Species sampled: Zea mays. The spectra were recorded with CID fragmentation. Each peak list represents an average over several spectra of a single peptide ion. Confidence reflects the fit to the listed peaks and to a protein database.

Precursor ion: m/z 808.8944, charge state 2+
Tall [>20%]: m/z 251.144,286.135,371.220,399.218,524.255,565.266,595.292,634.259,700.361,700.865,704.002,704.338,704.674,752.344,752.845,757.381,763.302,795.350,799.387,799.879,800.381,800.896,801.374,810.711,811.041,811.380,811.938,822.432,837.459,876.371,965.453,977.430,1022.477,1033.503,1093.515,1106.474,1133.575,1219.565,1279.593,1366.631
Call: LHSWAGGLTEFADGR
Confidence in the match: 99%
Molecular formula: C72H105N21O22; Matched intensity: 39%; Bond coverage: 8 of 14; Residues the ladder does not order: G7-L8, T9-E10, F11-R15
Peak labels:
y5 565.266
y7 795.350
y9 965.453
y10 1022.477
y11 1093.515
y12 1279.593
y13 1366.631
y14^2 752.344
b2 251.144
b4 524.255
b5 595.292
p-H2O^2 799.879
y14^2 iso1 752.845
p-H2O^2 iso1 800.381
p-H2O^2 iso2 800.896